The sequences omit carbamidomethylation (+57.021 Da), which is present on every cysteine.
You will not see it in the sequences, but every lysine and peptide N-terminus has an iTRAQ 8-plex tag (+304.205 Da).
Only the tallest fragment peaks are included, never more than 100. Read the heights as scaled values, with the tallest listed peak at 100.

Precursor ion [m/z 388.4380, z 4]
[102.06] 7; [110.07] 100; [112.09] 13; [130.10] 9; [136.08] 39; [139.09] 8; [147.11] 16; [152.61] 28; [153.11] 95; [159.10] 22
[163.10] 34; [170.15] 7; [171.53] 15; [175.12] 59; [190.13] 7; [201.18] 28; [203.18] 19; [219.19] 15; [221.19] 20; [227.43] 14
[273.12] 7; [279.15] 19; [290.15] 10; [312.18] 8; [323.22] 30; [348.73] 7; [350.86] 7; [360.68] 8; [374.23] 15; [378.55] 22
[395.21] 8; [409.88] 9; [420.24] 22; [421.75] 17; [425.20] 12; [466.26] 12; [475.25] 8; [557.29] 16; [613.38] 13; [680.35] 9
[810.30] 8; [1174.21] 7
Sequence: DHYEATAM[Oxidation]HR (confidence 98%)
Elemental formula: C58[13C]7H99N20[15N]O21S
Calculated mass: 1549.7250 Da
Precursor mass error: -1.4 ppm
Explained intensity: 38%
Species: Capra hircus
Observed mass: 1549.723 Da
Residues the ladder does not order: A5-M8
Ions assigned: 175.12 y1, 312.18 y2, 420.24 b1, 557.29 b2, 279.15 b2 2+, 360.68 b3 2+, 425.20 b4 2+, 395.21 y3-CH4SO, 102.06 imm(E), 110.07 imm(H), 112.09 imm(R-NH3), 136.08 imm(Y)

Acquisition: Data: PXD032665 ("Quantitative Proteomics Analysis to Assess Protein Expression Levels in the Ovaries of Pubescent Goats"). The sample was taken from Capra hircus. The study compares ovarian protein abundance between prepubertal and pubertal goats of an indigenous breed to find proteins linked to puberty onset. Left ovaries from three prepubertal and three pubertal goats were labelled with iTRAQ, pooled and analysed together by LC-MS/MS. Digested with trypsin. Instrument | Q Exactive HF.